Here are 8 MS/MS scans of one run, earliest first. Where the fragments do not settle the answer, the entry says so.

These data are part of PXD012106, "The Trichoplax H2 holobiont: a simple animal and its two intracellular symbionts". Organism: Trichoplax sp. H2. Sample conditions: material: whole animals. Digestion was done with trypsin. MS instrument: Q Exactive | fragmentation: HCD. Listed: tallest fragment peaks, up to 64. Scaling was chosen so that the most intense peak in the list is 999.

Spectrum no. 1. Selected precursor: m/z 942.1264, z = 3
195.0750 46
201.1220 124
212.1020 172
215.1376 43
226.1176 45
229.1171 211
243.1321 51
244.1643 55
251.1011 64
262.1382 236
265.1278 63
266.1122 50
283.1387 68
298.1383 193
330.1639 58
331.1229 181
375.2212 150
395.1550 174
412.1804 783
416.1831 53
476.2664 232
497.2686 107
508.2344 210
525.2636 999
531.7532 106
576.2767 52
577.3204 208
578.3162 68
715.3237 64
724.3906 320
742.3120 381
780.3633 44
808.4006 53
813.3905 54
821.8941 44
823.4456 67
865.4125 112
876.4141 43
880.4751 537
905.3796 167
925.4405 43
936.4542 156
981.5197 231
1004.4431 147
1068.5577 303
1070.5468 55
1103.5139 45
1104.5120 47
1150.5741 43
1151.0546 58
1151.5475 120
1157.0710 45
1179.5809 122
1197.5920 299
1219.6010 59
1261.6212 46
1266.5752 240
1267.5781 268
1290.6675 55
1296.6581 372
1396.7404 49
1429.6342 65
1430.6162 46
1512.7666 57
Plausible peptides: {"NPAEIPWGASGADYVVESTGVFTTLDK": "fair, 75%"}
Interpreted peaks:
195.0750 46 b2-NH3+
201.1220 124 internal VE-CO
212.1020 172 b2+
215.1376 43 internal TL
226.1176 45 n/a
229.1171 211 internal VE
243.1321 51 internal EI
244.1643 55 n/a
251.1011 64 n/a
262.1382 236 y2+
265.1278 63 b3-H2O+
266.1122 50 b3-NH3+
283.1387 68 b3+
298.1383 193 internal PAE
330.1639 58 internal TLD
331.1229 181 internal SGAD
375.2212 150 y3+
395.1550 174 b4-NH3+
412.1804 783 b4+
416.1831 53 n/a
476.2664 232 y4+
497.2686 107 a5+
508.2344 210 b5-NH3+
525.2636 999 b5+
531.7532 106 n/a
576.2767 52 n/a
577.3204 208 y5+
578.3162 68 n/a
715.3237 64 n/a
724.3906 320 y6+
742.3120 381 n/a
780.3633 44 n/a
808.4006 53 b7+
813.3905 54 n/a
821.8941 44 n/a
823.4456 67 y7+
865.4125 112 b8+
876.4141 43 n/a
880.4751 537 y8+
905.3796 167 n/a
925.4405 43 n/a
936.4542 156 b9+
981.5197 231 y9+
1004.4431 147 n/a
1068.5577 303 y10+
1070.5468 55 n/a
1103.5139 45 n/a
1104.5120 47 n/a
1150.5741 43 n/a
1151.0546 58 n/a
1151.5475 120 b12+
1157.0710 45 n/a
1179.5809 122 y11-H2O+
1197.5920 299 y11+
1219.6010 59 n/a
1261.6212 46 n/a
1266.5752 240 b13+
1267.5781 268 b13+ isotope
1290.6675 55 n/a
1296.6581 372 y12+
1396.7404 49 n/a
1429.6342 65 b14+
1430.6162 46 n/a
1512.7666 57 n/a

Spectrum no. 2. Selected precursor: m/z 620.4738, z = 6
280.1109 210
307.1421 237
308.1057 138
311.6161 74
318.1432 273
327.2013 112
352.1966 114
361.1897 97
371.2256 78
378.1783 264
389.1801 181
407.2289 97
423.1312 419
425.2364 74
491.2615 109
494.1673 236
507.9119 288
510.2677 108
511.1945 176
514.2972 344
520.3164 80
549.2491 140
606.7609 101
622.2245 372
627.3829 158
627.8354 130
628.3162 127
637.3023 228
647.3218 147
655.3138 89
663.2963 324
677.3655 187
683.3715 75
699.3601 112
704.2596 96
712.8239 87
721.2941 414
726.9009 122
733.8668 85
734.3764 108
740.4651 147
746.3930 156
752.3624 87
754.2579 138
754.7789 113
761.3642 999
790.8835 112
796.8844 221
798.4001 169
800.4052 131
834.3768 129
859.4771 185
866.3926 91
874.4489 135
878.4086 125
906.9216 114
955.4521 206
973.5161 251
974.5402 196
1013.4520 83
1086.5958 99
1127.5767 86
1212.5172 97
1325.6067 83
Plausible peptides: {"C(+57.02)FDAQVIVLNHPGQINPGYAPVLDC(+57.02)HTAHIAC(+57.02)K as its M+2 isotope": "good, 90%", "C(+57.02)FDAQVIVLN(+0.98)HPGQINPGYAPVLDC(+57.02)HTAHIAC(+57.02)K as its M+1 isotope": "speculative, 5%"}
Deamidation and a 13C precursor both add about 1 Da.
Interpreted peaks (best match):
280.1109 210 a2+
307.1421 237 y2+
308.1057 138 b2+
311.6161 74 n/a
318.1432 273 internal PGY
327.2013 112 internal VLN
352.1966 114 n/a
361.1897 97 n/a
371.2256 78 n/a
378.1783 264 y3+
389.1801 181 internal PGYA
407.2289 97 n/a
423.1312 419 b3+
425.2364 74 internal PVLD
491.2615 109 y4+
494.1673 236 b4+
507.9119 288 y13+++
510.2677 108 internal PGQIN
511.1945 176 n/a
514.2972 344 n/a
520.3164 80 n/a
549.2491 140 y9++
606.7609 101 y10++
622.2245 372 b5+
627.3829 158 n/a
627.8354 130 n/a
628.3162 127 y5+
637.3023 228 y17+++
647.3218 147 n/a
655.3138 89 n/a
663.2963 324 n/a
677.3655 187 n/a
683.3715 75 n/a
699.3601 112 y6+
704.2596 96 b6-NH3+
712.8239 87 n/a
721.2941 414 b6+
726.9009 122 n/a
733.8668 85 n/a
734.3764 108 n/a
740.4651 147 n/a
746.3930 156 n/a
752.3624 87 y13-H2O++
754.2579 138 n/a
754.7789 113 n/a
761.3642 999 y13++
790.8835 112 n/a
796.8844 221 y14++
798.4001 169 n/a
800.4052 131 y7+
834.3768 129 b7+
859.4771 185 n/a
866.3926 91 n/a
874.4489 135 n/a
878.4086 125 y15++
906.9216 114 y16++
955.4521 206 y17++
973.5161 251 n/a
974.5402 196 n/a
1013.4520 83 n/a
1086.5958 99 n/a
1127.5767 86 n/a
1212.5172 97 y10+
1325.6067 83 y11+

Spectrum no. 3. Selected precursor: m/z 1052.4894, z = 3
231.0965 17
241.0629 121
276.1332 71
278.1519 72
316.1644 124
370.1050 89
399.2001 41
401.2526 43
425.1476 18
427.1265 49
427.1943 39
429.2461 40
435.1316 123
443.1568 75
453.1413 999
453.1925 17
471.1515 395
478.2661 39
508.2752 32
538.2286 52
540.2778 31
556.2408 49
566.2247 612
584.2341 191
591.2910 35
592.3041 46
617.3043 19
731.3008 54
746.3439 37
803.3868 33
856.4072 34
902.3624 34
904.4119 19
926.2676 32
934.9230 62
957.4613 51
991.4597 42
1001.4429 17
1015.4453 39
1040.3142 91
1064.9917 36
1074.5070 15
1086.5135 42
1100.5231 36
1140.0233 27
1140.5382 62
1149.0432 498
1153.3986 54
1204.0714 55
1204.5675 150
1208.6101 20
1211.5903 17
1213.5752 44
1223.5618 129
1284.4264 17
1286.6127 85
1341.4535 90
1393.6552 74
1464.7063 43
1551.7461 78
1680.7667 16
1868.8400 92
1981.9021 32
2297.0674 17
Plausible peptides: {"C(+39.99)PETLFQPAFIGMESAGIHETTYNSIMK": "fair, 75%"}
Interpreted peaks:
231.0965 17 internal ET
241.0629 121 b2+
276.1332 71 internal FQ
278.1519 72 y2+
316.1644 124 internal PAF
370.1050 89 b3+
399.2001 41 n/a
401.2526 43 n/a
425.1476 18 n/a
427.1265 49 n/a
427.1943 39 n/a
429.2461 40 internal PAFI
435.1316 123 n/a
443.1568 75 a4+
453.1413 999 b4-H2O+
453.1925 17 n/a
471.1515 395 b4+
478.2661 39 y4+
508.2752 32 n/a
538.2286 52 n/a
540.2778 31 n/a
556.2408 49 a5+
566.2247 612 b5-H2O+
584.2341 191 b5+
591.2910 35 n/a
592.3041 46 y5+
617.3043 19 internal PAFIGM
731.3008 54 b6+
746.3439 37 n/a
803.3868 33 n/a
856.4072 34 y7+
902.3624 34 n/a
904.4119 19 n/a
926.2676 32 n/a
934.9230 62 y17++
957.4613 51 y8+
991.4597 42 y18++
1001.4429 17 n/a
1015.4453 39 n/a
1040.3142 91 n/a
1064.9917 36 y19++
1074.5070 15 n/a
1086.5135 42 y9+
1100.5231 36 y20++
1140.0233 27 y21-H2O++
1140.5382 62 y21-NH3++
1149.0432 498 y21++
1153.3986 54 n/a
1204.0714 55 y22-H2O++
1204.5675 150 y22-NH3++
1208.6101 20 n/a
1211.5903 17 n/a
1213.5752 44 n/a
1223.5618 129 y10+
1284.4264 17 n/a
1286.6127 85 y23++
1341.4535 90 n/a
1393.6552 74 y12+
1464.7063 43 y13+
1551.7461 78 y14+
1680.7667 16 y15+
1868.8400 92 y17+
1981.9021 32 y18+
2297.0674 17 y21+

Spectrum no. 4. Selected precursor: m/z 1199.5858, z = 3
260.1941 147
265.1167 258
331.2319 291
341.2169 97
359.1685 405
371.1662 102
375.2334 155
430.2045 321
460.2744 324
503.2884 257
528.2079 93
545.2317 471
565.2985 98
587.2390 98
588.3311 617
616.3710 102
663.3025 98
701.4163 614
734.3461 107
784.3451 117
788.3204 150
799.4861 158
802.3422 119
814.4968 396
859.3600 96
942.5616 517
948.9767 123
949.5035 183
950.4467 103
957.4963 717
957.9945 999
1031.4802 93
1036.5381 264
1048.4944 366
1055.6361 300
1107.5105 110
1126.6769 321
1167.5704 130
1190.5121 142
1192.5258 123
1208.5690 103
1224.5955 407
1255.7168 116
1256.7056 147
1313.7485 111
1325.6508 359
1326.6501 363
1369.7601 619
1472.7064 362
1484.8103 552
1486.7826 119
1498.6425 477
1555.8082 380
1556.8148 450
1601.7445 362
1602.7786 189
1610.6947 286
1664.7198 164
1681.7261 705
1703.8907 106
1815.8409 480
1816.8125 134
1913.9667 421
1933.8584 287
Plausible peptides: {"AKYGQDATNVGDEGGFAPNFADGGEALQLLQEAIK as its M+2 isotope": "firm, 99%"}
Interpreted peaks:
260.1941 147 y2+
265.1167 258 n/a
331.2319 291 y3+
341.2169 97 n/a
359.1685 405 internal PNF
371.1662 102 n/a
375.2334 155 n/a
430.2045 321 internal FAPN
460.2744 324 y4+
503.2884 257 n/a
528.2079 93 n/a
545.2317 471 internal PNFAD
565.2985 98 n/a
587.2390 98 n/a
588.3311 617 y5+
616.3710 102 n/a
663.3025 98 b6+
701.4163 614 y6+
734.3461 107 b7+
784.3451 117 n/a
788.3204 150 n/a
799.4861 158 n/a
802.3422 119 n/a
814.4968 396 y7+
859.3600 96 n/a
942.5616 517 y8+
948.9767 123 y18-NH3++
949.5035 183 n/a
950.4467 103 n/a
957.4963 717 y18++
957.9945 999 y18++ isotope
1031.4802 93 b10-NH3+
1036.5381 264 n/a
1048.4944 366 b10+
1055.6361 300 y9+
1107.5105 110 n/a
1126.6769 321 y10+
1167.5704 130 n/a
1190.5121 142 n/a
1192.5258 123 n/a
1208.5690 103 n/a
1224.5955 407 n/a
1255.7168 116 y11+
1256.7056 147 n/a
1313.7485 111 n/a
1325.6508 359 n/a
1326.6501 363 n/a
1369.7601 619 y13+
1472.7064 362 n/a
1484.8103 552 n/a
1486.7826 119 n/a
1498.6425 477 n/a
1555.8082 380 y15+
1556.8148 450 y15+ isotope
1601.7445 362 n/a
1602.7786 189 n/a
1610.6947 286 b16+
1664.7198 164 b17-NH3+
1681.7261 705 b17+
1703.8907 106 n/a
1815.8409 480 n/a
1816.8125 134 n/a
1913.9667 421 y18+
1933.8584 287 n/a

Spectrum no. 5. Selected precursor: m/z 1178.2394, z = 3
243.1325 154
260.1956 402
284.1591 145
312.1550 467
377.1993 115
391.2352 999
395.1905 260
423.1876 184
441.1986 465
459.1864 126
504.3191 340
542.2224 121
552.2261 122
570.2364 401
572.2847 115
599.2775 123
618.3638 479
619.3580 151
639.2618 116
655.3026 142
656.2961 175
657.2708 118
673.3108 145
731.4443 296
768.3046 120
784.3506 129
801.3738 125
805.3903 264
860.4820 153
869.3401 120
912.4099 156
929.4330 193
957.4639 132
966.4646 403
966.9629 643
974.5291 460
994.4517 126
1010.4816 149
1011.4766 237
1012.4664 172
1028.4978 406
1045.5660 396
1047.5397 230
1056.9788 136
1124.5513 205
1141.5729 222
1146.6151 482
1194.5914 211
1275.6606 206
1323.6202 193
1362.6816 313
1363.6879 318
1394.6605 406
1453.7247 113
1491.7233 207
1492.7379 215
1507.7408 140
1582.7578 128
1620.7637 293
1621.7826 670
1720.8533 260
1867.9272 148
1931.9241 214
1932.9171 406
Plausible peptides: {"NNTETLQQVLSELEPDVEESETANELNIMLK as its M+2 isotope": "firm, 99%"}
Interpreted peaks:
243.1325 154 internal EL
260.1956 402 y2+
284.1591 145 n/a
312.1550 467 internal PDV
377.1993 115 n/a
391.2352 999 y3+
395.1905 260 n/a
423.1876 184 n/a
441.1986 465 internal EPDV
459.1864 126 b4+
504.3191 340 y4+
542.2224 121 b5-H2O+
552.2261 122 n/a
570.2364 401 internal PDVEE
572.2847 115 n/a
599.2775 123 n/a
618.3638 479 y5+
619.3580 151 n/a
639.2618 116 n/a
655.3026 142 b6-H2O+
656.2961 175 b6-NH3+
657.2708 118 internal PDVEES
673.3108 145 b6+
731.4443 296 y6+
768.3046 120 n/a
784.3506 129 b7-NH3+
801.3738 125 b7+
805.3903 264 n/a
860.4820 153 y7+
869.3401 120 n/a
912.4099 156 b8-NH3+
929.4330 193 b8+
957.4639 132 y17-H2O++
966.4646 403 y17++
966.9629 643 y17++ isotope
974.5291 460 y8+
994.4517 126 n/a
1010.4816 149 b9-H2O+
1011.4766 237 b9-NH3+
1012.4664 172 n/a
1028.4978 406 b9+
1045.5660 396 y9+
1047.5397 230 n/a
1056.9788 136 n/a
1124.5513 205 b10-NH3+
1141.5729 222 b10+
1146.6151 482 y10+
1194.5914 211 n/a
1275.6606 206 y11+
1323.6202 193 n/a
1362.6816 313 y12+
1363.6879 318 y12+ isotope
1394.6605 406 n/a
1453.7247 113 b13-NH3+
1491.7233 207 y13+
1492.7379 215 y13+ isotope
1507.7408 140 n/a
1582.7578 128 b14-NH3+
1620.7637 293 y14+
1621.7826 670 n/a
1720.8533 260 n/a
1867.9272 148 n/a
1931.9241 214 y17+
1932.9171 406 y17+ isotope

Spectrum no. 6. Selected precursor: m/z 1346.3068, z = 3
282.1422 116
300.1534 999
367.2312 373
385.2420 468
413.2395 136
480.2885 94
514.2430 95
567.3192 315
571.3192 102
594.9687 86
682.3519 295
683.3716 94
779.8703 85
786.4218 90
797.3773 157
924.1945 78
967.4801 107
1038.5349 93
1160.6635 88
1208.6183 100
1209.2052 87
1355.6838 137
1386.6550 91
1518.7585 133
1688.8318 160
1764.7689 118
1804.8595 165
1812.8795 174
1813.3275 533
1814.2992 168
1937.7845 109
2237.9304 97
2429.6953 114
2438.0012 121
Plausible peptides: {"ELGIPTANFSENVMESLAGDTGN(+0.98)GIYFGLAAVDDSPVHK": "fair, 65%", "ELGIPTANFSEN(+0.98)VMESLAGDTGNGIYFGLAAVDDSPVHK": "speculative, 10%", "ELGIPTAN(+0.98)FSENVMESLAGDTGNGIYFGLAAVDDSPVHK": "speculative, 10%"}
Interpreted peaks (best match):
282.1422 116 b3-H2O+
300.1534 999 b3+
367.2312 373 n/a
385.2420 468 a4+
413.2395 136 b4+
480.2885 94 y4+
514.2430 95 n/a
567.3192 315 y5+
571.3192 102 n/a
594.9687 86 n/a
682.3519 295 y6+
683.3716 94 n/a
779.8703 85 n/a
786.4218 90 n/a
797.3773 157 y7+
924.1945 78 n/a
967.4801 107 y9+
1038.5349 93 y10+
1160.6635 88 n/a
1208.6183 100 y12+
1209.2052 87 n/a
1355.6838 137 y13+
1386.6550 91 n/a
1518.7585 133 y14+
1688.8318 160 y16+
1764.7689 118 n/a
1804.8595 165 n/a
1812.8795 174 y35++
1813.3275 533 n/a
1814.2992 168 n/a
1937.7845 109 n/a
2237.9304 97 n/a
2429.6953 114 n/a
2438.0012 121 n/a

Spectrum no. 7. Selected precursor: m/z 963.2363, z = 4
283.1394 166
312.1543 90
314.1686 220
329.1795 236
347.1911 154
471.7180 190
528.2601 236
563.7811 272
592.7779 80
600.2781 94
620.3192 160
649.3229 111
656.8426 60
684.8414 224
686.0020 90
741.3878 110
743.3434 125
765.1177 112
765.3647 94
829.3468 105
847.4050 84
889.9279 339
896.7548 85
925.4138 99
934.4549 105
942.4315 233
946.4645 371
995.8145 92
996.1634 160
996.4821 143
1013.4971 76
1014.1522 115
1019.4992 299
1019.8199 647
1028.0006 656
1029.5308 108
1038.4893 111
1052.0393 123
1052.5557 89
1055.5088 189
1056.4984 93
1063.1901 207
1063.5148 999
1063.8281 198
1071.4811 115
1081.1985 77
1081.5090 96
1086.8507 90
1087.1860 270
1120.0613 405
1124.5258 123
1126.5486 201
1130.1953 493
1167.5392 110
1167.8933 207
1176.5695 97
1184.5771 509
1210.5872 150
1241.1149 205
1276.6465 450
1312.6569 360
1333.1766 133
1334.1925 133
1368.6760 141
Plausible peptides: {"LEPANSMVDNLIAIELAYINTNHPDFASGHEIIAR as its M+1 isotope": "good, 90%"}
Interpreted peaks:
283.1394 166 internal PAN
312.1543 90 n/a
314.1686 220 internal AIE
329.1795 236 internal INT
347.1911 154 n/a
471.7180 190 n/a
528.2601 236 n/a
563.7811 272 n/a
592.7779 80 n/a
600.2781 94 internal PANSMV
620.3192 160 n/a
649.3229 111 n/a
656.8426 60 y12++
684.8414 224 n/a
686.0020 90 n/a
741.3878 110 n/a
743.3434 125 b7+
765.1177 112 n/a
765.3647 94 n/a
829.3468 105 n/a
847.4050 84 n/a
889.9279 339 y16++
896.7548 85 n/a
925.4138 99 n/a
934.4549 105 n/a
942.4315 233 n/a
946.4645 371 y17++
995.8145 92 n/a
996.1634 160 n/a
996.4821 143 n/a
1013.4971 76 n/a
1014.1522 115 n/a
1019.4992 299 y18-NH3++
1019.8199 647 n/a
1028.0006 656 y18++
1029.5308 108 n/a
1038.4893 111 n/a
1052.0393 123 n/a
1052.5557 89 n/a
1055.5088 189 n/a
1056.4984 93 n/a
1063.1901 207 n/a
1063.5148 999 y19++
1063.8281 198 n/a
1071.4811 115 b10+
1081.1985 77 n/a
1081.5090 96 n/a
1086.8507 90 n/a
1087.1860 270 n/a
1120.0613 405 y20++
1124.5258 123 n/a
1126.5486 201 b31+++
1130.1953 493 n/a
1167.5392 110 b11-NH3+
1167.8933 207 n/a
1176.5695 97 n/a
1184.5771 509 b11+
1210.5872 150 n/a
1241.1149 205 y22++
1276.6465 450 y23++
1312.6569 360 y12+
1333.1766 133 y24++
1334.1925 133 n/a
1368.6760 141 b13+

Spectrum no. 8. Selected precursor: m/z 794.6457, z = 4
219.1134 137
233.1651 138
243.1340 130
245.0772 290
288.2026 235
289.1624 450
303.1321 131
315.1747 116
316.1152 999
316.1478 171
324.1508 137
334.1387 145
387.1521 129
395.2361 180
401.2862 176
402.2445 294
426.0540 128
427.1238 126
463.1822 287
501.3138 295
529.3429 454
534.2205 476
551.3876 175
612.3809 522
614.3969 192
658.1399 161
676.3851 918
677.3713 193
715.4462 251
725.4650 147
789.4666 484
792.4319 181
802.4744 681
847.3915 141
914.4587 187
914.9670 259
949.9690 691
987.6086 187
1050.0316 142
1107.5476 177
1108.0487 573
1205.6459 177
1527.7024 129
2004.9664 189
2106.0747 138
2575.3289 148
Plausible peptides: {"AFDEAIAELDSLAEDSYKDSTLIM(+15.99)QLLR as its M+2 isotope": "firm, 99%"}
Interpreted peaks:
219.1134 137 b2+
233.1651 138 n/a
243.1340 130 internal EL
245.0772 290 internal DE
288.2026 235 y2+
289.1624 450 n/a
303.1321 131 n/a
315.1747 116 n/a
316.1152 999 internal DEA
316.1478 171 internal LDS
324.1508 137 n/a
334.1387 145 b3+
387.1521 129 n/a
395.2361 180 y6++
401.2862 176 y3+
402.2445 294 n/a
426.0540 128 n/a
427.1238 126 n/a
463.1822 287 b4+
501.3138 295 n/a
529.3429 454 y4+
534.2205 476 b5+
551.3876 175 n/a
612.3809 522 y5-CH4SO+
614.3969 192 n/a
658.1399 161 n/a
676.3851 918 y5+
677.3713 193 n/a
715.4462 251 n/a
725.4650 147 y6-CH4SO+
789.4666 484 y6+
792.4319 181 y13++
802.4744 681 n/a
847.3915 141 b8+
914.4587 187 y15++
914.9670 259 y15++ isotope
949.9690 691 y16++
987.6086 187 n/a
1050.0316 142 y18++
1107.5476 177 y19++
1108.0487 573 y19++ isotope
1205.6459 177 y10+
1527.7024 129 n/a
2004.9664 189 n/a
2106.0747 138 n/a
2575.3289 148 n/a